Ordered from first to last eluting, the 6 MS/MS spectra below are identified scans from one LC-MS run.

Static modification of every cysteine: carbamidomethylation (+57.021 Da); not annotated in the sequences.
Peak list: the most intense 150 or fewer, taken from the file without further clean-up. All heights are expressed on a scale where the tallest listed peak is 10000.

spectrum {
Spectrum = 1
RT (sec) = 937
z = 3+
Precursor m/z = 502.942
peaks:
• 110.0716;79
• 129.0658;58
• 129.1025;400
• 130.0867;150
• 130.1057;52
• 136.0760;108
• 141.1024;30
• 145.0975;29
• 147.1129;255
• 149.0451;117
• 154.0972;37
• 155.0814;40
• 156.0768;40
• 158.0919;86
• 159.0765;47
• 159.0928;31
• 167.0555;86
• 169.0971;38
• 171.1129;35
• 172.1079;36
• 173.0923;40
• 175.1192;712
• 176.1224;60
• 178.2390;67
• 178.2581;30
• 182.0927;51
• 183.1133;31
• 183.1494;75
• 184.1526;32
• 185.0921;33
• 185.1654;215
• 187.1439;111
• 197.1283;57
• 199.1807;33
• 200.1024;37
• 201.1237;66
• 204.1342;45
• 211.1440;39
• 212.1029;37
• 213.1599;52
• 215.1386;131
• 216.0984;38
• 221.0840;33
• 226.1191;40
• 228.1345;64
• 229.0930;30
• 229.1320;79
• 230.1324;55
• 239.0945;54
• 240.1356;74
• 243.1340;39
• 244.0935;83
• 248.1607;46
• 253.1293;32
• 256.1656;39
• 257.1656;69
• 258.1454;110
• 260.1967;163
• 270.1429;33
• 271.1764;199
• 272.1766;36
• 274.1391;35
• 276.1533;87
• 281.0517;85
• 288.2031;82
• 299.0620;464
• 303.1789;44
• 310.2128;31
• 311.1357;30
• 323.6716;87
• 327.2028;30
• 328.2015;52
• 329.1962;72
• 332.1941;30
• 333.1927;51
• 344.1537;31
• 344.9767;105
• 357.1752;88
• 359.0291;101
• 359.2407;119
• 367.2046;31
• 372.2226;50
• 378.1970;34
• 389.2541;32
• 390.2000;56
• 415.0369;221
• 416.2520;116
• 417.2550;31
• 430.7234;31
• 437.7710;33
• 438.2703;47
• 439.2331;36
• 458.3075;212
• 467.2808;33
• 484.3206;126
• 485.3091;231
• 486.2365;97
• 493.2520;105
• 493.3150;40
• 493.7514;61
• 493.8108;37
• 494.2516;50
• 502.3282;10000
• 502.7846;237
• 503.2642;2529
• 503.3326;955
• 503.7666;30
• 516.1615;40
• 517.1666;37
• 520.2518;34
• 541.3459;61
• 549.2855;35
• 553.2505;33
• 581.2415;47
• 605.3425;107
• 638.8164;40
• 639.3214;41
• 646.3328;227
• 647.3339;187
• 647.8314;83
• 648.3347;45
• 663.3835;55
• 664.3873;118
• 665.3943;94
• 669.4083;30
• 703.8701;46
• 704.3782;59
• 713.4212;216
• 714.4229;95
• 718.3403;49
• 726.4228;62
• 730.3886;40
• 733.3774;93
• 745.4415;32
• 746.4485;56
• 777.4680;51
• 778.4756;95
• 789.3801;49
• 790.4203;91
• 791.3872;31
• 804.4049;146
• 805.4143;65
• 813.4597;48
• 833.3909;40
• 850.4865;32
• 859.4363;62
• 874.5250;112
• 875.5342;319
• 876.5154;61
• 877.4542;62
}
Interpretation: VLNNSQHPISPATK picked at isotope +1
Match confidence: high, 85%
Next best: other (very low, 15%)
Formula: C65H108N20O21
Calculated monoisotopic mass: 1504.7998 Da
Bond coverage: 8 of 13
Precursor neutral mass: 1505.804 Da (M+1 peak)
Fragment ions: 147.1129 is y1, 248.1607 is y2, 416.2520 is y4, 713.4212 is y7, 850.4865 is y8, 703.8701 is y13(2+), 213.1599 is b2, 327.2028 is b3, 129.1025 is y1-18, 130.0867 is y1-17, 638.8164 is y12-17(2+), 185.1654 is a2, 110.0716 is Imm-H, 130.1057 is y1-18 iso1, 417.2550 is y4 iso1, 639.3214 is y12-17(2+) iso1, 704.3782 is y13(2+) iso1, 714.4229 is y7 iso1

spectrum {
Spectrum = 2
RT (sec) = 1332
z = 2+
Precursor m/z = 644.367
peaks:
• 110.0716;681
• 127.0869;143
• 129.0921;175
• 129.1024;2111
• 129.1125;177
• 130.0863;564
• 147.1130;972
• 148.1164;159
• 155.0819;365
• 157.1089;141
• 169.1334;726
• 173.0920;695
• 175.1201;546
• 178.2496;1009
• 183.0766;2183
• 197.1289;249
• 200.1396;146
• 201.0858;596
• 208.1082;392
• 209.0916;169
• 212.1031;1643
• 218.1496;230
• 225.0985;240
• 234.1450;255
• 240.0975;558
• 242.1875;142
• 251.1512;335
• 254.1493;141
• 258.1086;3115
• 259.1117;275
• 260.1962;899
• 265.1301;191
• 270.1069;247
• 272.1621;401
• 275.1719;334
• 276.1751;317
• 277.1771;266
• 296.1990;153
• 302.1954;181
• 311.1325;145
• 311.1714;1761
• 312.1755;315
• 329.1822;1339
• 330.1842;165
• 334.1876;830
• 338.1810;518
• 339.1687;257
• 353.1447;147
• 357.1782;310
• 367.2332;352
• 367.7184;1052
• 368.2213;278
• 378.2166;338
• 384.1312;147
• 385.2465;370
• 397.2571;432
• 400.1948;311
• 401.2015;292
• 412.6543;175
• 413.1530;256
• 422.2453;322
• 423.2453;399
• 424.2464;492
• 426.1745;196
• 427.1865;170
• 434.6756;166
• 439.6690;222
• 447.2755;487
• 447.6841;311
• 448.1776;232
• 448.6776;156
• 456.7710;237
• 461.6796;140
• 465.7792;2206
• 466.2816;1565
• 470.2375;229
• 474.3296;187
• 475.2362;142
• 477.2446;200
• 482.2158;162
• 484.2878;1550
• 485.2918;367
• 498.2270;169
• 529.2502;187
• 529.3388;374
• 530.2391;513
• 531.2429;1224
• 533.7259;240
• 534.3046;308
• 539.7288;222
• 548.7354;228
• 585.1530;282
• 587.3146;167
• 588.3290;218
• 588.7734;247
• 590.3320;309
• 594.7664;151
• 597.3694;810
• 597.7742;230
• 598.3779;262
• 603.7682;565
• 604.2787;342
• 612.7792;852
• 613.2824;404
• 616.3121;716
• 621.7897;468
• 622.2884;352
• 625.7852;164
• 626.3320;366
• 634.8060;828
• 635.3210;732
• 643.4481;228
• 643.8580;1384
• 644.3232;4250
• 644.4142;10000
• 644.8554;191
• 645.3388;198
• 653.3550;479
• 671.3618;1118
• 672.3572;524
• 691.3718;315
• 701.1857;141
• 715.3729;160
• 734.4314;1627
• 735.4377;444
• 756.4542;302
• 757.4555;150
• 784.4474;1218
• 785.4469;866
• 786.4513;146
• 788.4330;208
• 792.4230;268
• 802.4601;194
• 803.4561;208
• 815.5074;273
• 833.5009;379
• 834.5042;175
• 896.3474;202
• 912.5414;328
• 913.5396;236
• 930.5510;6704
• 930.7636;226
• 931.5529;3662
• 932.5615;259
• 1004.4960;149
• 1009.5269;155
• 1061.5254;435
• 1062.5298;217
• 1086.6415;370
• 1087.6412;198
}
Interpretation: EAGVPVHISHLK picked at isotope +1
Match confidence: very high, 99%
Formula: C58H95N17O16
Calculated monoisotopic mass: 1285.7143 Da
Bond coverage: 10 of 11
Precursor neutral mass: 1286.719 Da (M+1 peak)
Fragment ions: 147.1130 is y1, 260.1962 is y2, 397.2571 is y3, 484.2878 is y4, 597.3694 is y5, 734.4314 is y6, 367.7184 is y6(2+), 833.5009 is y7, 930.5510 is y8, 465.7792 is y8(2+), 1086.6415 is y10, 201.0858 is b2, 258.1086 is b3, 357.1782 is b4, 129.1024 is y1-18, 130.0863 is y1-17, 242.1875 is y2-18, 912.5414 is y8-18, 456.7710 is y8-18(2+), 183.0766 is b2-18, 240.0975 is b3-18, 339.1687 is b4-18, 1009.5269 is b10-18, 173.0920 is a2, 329.1822 is a4, 169.1334 is VP-28 internal, 197.1289 is VP internal, 225.0985 is SH internal, 251.1512 is HI internal, 254.1493 is GVP internal, 296.1990 is VPV internal, 334.1876 is PVH internal, 338.1810 is HIS internal, 534.3046 is PVHIS internal, 671.3618 is PVHISH internal, 110.0716 is Imm-H, 148.1164 is y1 iso1, 259.1117 is b3 iso1, 330.1842 is a4 iso1, 368.2213 is y6(2+) iso1, 466.2816 is y8(2+) iso1, 485.2918 is y4 iso1, 598.3779 is y5 iso1, 735.4377 is y6 iso1, 834.5042 is y7 iso1, 913.5396 is y8-18 iso1, 931.5529 is y8 iso1, 932.5615 is y8 iso2, 1087.6412 is y10 iso1

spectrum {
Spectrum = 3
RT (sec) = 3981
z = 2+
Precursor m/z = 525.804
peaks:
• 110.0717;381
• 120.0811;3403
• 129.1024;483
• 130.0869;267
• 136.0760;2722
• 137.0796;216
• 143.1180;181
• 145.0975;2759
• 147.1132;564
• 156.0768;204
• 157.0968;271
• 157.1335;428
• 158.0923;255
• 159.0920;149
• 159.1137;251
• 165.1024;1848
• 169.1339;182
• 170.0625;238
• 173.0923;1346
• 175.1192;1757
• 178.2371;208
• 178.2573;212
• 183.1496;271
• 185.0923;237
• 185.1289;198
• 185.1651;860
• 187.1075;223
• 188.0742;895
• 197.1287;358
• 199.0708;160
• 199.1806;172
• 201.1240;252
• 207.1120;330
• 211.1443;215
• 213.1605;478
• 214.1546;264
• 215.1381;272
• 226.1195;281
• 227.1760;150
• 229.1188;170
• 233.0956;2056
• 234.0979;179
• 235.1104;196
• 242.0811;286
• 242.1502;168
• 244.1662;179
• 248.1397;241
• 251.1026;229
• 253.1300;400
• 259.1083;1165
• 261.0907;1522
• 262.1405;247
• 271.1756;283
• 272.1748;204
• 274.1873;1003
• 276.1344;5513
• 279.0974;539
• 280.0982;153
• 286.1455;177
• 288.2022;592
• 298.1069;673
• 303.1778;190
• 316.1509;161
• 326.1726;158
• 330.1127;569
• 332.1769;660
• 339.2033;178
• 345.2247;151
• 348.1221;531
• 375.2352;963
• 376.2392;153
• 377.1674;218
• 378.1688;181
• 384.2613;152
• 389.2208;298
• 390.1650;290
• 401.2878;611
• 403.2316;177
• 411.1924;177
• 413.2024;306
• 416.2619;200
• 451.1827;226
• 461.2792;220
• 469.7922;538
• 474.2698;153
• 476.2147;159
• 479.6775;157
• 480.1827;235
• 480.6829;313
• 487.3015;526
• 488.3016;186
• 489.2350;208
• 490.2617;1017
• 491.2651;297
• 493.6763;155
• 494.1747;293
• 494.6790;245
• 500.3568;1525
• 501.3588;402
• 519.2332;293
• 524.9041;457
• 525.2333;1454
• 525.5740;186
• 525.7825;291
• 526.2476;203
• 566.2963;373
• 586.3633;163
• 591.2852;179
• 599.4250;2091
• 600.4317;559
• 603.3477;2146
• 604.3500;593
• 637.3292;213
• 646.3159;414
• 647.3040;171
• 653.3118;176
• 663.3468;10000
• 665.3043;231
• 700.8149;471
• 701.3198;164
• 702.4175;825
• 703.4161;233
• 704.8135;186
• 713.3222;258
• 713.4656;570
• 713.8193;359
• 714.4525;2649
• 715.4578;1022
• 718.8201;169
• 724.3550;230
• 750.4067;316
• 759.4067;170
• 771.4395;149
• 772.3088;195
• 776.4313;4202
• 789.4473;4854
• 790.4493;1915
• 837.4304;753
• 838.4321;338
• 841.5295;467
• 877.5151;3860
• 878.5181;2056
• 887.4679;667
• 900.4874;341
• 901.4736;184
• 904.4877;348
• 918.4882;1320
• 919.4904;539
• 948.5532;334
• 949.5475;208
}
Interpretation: TAYDVVLLR picked at isotope +1
Match confidence: very high, 99%
Formula: C48H80N12O14
Calculated monoisotopic mass: 1048.5917 Da
Bond coverage: 8 of 8
Precursor neutral mass: 1049.593 Da (M+1 peak)
Fragment ions: 175.1192 is y1, 288.2022 is y2, 401.2878 is y3, 500.3568 is y4, 599.4250 is y5, 714.4525 is y6, 877.5151 is y7, 948.5532 is y8, 173.0923 is b2, 451.1827 is b4, 158.0923 is y1-17, 271.1756 is y2-17, 384.2613 is y3-17, 145.0975 is a2, 378.1688 is YDV internal, 136.0760 is Imm-Y, 137.0796 is Imm-Y iso1, 501.3588 is y4 iso1, 600.4317 is y5 iso1, 715.4578 is y6 iso1, 878.5181 is y7 iso1

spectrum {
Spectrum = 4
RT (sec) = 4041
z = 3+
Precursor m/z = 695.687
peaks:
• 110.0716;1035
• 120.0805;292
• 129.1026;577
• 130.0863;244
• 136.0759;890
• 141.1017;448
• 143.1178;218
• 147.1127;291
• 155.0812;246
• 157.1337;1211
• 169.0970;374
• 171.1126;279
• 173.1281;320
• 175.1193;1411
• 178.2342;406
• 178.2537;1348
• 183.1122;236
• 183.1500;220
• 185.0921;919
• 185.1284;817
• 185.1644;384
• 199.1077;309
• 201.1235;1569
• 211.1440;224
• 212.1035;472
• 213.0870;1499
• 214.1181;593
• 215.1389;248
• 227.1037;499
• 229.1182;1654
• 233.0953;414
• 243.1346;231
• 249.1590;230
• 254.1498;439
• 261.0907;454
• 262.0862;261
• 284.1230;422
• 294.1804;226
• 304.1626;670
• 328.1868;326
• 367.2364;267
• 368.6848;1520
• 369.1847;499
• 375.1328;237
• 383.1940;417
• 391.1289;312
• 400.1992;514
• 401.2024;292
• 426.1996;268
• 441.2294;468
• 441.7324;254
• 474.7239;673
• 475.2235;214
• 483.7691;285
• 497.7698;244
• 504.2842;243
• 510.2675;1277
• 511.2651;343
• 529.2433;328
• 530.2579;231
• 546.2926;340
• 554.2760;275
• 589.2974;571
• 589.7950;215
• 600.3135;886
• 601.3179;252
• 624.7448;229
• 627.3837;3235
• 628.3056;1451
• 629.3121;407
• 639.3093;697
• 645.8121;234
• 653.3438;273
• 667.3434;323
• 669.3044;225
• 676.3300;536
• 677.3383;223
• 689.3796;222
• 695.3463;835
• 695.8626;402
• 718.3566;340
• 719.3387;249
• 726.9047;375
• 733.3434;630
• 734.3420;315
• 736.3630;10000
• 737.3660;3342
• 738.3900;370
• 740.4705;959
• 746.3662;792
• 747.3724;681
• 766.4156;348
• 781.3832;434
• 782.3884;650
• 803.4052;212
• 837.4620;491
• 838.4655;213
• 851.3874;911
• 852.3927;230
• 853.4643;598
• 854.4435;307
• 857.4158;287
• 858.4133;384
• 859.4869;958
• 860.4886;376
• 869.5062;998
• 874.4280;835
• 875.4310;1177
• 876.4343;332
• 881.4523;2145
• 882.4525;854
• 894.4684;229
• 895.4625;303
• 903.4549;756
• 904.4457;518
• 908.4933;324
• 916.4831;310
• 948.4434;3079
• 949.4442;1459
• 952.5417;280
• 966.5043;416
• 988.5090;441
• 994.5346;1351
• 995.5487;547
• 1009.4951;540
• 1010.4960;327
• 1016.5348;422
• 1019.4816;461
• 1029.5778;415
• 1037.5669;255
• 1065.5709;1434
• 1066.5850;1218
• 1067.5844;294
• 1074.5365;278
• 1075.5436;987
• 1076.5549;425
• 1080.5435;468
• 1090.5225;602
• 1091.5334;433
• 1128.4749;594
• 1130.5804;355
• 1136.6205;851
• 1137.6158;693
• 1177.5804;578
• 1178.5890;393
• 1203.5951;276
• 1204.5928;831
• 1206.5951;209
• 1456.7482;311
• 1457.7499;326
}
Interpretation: VEVYHPGVIAAPDPETFSR picked at isotope +1
Match confidence: very high, 99%
Formula: C95H142N24O29
Calculated monoisotopic mass: 2083.0375 Da
Bond coverage: 13 of 18
Precursor neutral mass: 2084.039 Da (M+1 peak)
Fragment ions: 175.1193 is y1, 510.2675 is y4, 639.3093 is y5, 736.3630 is y6, 368.6848 is y6(2+), 851.3874 is y7, 426.1996 is y7(2+), 948.4434 is y8, 474.7239 is y8(2+), 1019.4816 is y9, 1090.5225 is y10, 1203.5951 is y11, 1456.7482 is y14, 229.1182 is b2, 328.1868 is b3, 628.3056 is b5, 782.3884 is b7, 881.4523 is b8, 441.2294 is b8(2+), 994.5346 is b9, 497.7698 is b9(2+), 1065.5709 is b10, 1136.6205 is b11, 718.3566 is y6-18, 719.3387 is y6-17, 201.1235 is a2, 600.3135 is a5, 141.1017 is AP-28 internal, 155.0812 is PG internal, 157.1337 is IA-28 internal, 169.0970 is AP internal, 185.0921 is PD-28 internal, 185.1284 is IA internal, 199.1077 is PE-28 internal, 213.0870 is PD internal, 227.1037 is PE internal, 254.1498 is PGV internal, 284.1230 is APD internal, 367.2364 is PGVI internal, 400.1992 is VYH internal, 529.2433 is EVYH internal, 110.0716 is Imm-H, 120.0805 is Imm-F, 136.0759 is Imm-Y, 369.1847 is y6(2+) iso1, 401.2024 is VYH internal iso1, 441.7324 is b8(2+) iso1, 475.2235 is y8(2+) iso1, 601.3179 is a5 iso1, 629.3121 is b5 iso1, 737.3660 is y6 iso1, 852.3927 is y7 iso1, 882.4525 is b8 iso1, 949.4442 is y8 iso1, 1091.5334 is y10 iso1, 1137.6158 is b11 iso1, 1204.5928 is y11 iso1, 1457.7499 is y14 iso1

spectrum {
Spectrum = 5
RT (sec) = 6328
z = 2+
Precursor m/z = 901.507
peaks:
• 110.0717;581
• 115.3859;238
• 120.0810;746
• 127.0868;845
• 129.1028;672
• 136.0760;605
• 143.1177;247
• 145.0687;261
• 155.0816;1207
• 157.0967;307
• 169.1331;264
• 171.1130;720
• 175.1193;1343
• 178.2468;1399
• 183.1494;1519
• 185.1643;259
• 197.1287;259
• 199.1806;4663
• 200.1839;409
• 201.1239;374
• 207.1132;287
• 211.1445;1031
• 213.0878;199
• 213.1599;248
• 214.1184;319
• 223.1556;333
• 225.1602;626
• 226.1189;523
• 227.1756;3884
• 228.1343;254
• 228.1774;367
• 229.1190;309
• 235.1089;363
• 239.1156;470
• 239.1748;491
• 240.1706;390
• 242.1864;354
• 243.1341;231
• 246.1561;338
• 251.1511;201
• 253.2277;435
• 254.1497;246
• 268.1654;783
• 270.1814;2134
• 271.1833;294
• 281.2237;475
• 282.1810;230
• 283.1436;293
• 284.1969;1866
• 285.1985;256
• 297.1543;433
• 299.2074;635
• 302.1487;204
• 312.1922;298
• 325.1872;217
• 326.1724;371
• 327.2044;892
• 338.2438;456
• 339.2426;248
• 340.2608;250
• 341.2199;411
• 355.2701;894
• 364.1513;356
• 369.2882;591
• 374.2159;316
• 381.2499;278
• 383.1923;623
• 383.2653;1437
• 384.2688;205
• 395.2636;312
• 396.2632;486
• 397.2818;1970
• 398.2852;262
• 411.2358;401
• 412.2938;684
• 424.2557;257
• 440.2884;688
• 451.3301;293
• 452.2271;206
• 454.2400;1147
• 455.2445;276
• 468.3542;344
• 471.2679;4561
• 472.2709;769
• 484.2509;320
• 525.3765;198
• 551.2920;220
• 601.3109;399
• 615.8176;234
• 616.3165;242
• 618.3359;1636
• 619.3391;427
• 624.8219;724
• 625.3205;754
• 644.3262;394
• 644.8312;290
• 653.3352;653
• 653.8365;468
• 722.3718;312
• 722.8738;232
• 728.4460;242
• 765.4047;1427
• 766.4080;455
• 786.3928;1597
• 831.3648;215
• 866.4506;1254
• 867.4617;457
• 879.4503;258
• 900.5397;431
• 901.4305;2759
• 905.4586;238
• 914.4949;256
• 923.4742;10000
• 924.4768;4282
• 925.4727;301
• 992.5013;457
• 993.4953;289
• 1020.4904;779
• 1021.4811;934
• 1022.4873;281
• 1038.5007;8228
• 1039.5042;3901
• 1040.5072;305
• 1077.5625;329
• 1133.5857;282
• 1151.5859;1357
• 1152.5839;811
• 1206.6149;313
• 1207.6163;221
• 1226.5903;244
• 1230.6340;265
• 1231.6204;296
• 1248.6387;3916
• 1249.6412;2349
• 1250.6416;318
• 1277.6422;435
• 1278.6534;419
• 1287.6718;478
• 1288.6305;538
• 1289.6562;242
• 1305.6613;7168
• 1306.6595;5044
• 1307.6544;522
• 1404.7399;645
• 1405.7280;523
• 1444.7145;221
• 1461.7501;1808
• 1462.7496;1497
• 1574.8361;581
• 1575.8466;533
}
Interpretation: LIIGVGPLN(+0.98)GTFFPGAAR picked at isotope +1
Match confidence: high, 90%
Formula: C85H133N21O22
Calculated monoisotopic mass: 1799.9934 Da
Bond coverage: 15 of 17
Precursor neutral mass: 1800.999 Da (M+1 peak)
Fragment ions: 175.1193 is y1, 246.1561 is y2, 374.2159 is y4, 471.2679 is y5, 618.3359 is y6, 765.4047 is y7, 866.4506 is y8, 923.4742 is y9, 1038.5007 is y10, 1151.5859 is y11, 1248.6387 is y12, 624.8219 is y12(2+), 1305.6613 is y13, 653.3352 is y13(2+), 1404.7399 is y14, 1461.7501 is y15, 1574.8361 is y16, 227.1756 is b2, 340.2608 is b3, 397.2818 is b4, 454.2400 is y5-17, 601.3109 is y6-17, 905.4586 is y9-18, 1020.4904 is y10-18, 1021.4811 is y10-17, 1133.5857 is y11-18, 1230.6340 is y12-18, 1231.6204 is y12-17, 615.8176 is y12-18(2+), 1288.6305 is y13-17, 644.3262 is y13-18(2+), 1444.7145 is y15-17, 722.3718 is y15-18(2+), 199.1806 is a2, 369.2882 is a4, 127.0868 is GP-28 internal, 129.1028 is GV-28 internal, 143.1177 is IG-28 internal, 155.0816 is GP internal, 157.0967 is GV internal, 171.1130 is IG internal, 183.1494 is PL-28 internal, 201.1239 is LN(+0.98)-28 internal, 211.1445 is PL internal, 214.1184 is GVG internal, 226.1189 is PGA internal, 229.1190 is LN(+0.98) internal, 254.1497 is VGP internal, 268.1654 is GPL internal, 270.1814 is IGV internal, 284.1969 is IIG internal, 297.1543 is PGAA internal, 302.1487 is FPG internal, 326.1724 is PLN(+0.98) internal, 327.2044 is IGVG internal, 383.1923 is GPLN(+0.98) internal, 383.2653 is IIGV internal, 120.0810 is Imm-F, 200.1839 is a2 iso1, 228.1774 is b2 iso1, 271.1833 is IGV internal iso1, 285.1985 is IIG internal iso1, 384.2688 is IIGV internal iso1, 398.2852 is b4 iso1, 455.2445 is y5-17 iso1, 472.2709 is y5 iso1, 616.3165 is y12-18(2+) iso1, 619.3391 is y6 iso1, 625.3205 is y12(2+) iso1, 644.8312 is y13-18(2+) iso1, 653.8365 is y13(2+) iso1, 722.8738 is y15-18(2+) iso1, 766.4080 is y7 iso1, 867.4617 is y8 iso1, 924.4768 is y9 iso1, 925.4727 is y9 iso2, 1022.4873 is y10-17 iso1, 1039.5042 is y10 iso1, 1040.5072 is y10 iso2, 1152.5839 is y11 iso1, 1249.6412 is y12 iso1, 1250.6416 is y12 iso2, 1306.6595 is y13 iso1, 1307.6544 is y13 iso2, 1462.7496 is y15 iso1, 1575.8466 is y16 iso1

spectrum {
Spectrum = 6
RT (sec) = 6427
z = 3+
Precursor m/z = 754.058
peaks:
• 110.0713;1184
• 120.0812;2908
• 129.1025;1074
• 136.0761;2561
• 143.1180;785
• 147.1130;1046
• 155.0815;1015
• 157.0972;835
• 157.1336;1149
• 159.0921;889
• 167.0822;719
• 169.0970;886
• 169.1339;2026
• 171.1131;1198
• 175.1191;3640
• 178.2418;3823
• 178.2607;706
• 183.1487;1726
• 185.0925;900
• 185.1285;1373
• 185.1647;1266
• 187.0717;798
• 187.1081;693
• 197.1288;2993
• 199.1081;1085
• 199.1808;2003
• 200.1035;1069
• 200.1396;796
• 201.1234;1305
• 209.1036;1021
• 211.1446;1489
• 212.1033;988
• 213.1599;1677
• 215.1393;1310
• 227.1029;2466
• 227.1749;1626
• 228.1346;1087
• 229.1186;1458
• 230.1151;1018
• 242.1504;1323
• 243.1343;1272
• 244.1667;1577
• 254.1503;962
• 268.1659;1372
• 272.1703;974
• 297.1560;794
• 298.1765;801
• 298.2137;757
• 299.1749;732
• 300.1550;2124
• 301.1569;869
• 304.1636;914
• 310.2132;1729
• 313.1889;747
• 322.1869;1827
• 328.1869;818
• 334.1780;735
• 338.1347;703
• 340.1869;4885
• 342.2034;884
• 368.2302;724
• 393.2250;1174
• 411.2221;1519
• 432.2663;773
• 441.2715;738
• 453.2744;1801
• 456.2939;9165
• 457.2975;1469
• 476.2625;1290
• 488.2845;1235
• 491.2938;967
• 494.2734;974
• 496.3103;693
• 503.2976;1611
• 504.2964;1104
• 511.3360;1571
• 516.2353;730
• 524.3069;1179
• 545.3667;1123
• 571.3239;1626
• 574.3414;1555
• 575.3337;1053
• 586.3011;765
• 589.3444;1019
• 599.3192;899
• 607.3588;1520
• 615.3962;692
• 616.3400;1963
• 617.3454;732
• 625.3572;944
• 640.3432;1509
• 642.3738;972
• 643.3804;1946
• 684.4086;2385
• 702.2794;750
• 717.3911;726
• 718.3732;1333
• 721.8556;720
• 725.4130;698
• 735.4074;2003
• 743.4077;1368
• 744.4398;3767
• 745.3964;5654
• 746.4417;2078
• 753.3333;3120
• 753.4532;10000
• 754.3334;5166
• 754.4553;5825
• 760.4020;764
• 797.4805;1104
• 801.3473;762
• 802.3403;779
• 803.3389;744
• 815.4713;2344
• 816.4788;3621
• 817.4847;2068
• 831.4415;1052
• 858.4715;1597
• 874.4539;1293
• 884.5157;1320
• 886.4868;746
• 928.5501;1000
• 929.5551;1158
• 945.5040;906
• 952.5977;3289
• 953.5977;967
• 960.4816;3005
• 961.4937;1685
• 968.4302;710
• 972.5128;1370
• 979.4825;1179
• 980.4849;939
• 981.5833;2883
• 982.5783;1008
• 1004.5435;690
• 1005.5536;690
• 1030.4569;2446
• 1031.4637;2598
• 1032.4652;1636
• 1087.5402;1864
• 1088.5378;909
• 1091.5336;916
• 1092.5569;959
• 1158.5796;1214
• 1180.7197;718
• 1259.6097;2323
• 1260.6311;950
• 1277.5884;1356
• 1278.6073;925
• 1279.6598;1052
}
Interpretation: IPFGPTFAEMADPSLIDPALR picked at isotope +2
Match confidence: very high, 99%
Formula: C104H160N24O30S
Calculated monoisotopic mass: 2257.1453 Da
Bond coverage: 12 of 20
Protein's organism: Moorella thermoacetica
Precursor neutral mass: 2259.152 Da (M+2 peak)
Fragment ions: 175.1191 is y1, 456.2939 is y4, 571.3239 is y5, 684.4086 is y6, 797.4805 is y7, 884.5157 is y8, 981.5833 is y9, 491.2938 is y9(2+), 211.1446 is b2, 760.4020 is b7, 831.4415 is b8, 960.4816 is b9, 1091.5336 is b10, 1277.5884 is b12, 494.2734 is b5-18, 183.1487 is a2, 298.1765 is PSL internal, 342.2034 is LID internal, 120.0812 is Imm-F, 457.2975 is y4 iso1, 982.5783 is y9 iso1

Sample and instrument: Derived from Moorella thermoacetica ATCC 39073. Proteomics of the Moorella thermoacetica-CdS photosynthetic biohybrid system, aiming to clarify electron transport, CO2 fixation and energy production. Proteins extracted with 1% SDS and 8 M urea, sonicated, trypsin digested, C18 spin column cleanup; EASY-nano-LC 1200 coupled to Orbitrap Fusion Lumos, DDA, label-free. Protease for the digest: trypsin. Fragment spectra were generated by HCD and measured on Orbitrap Fusion Lumos.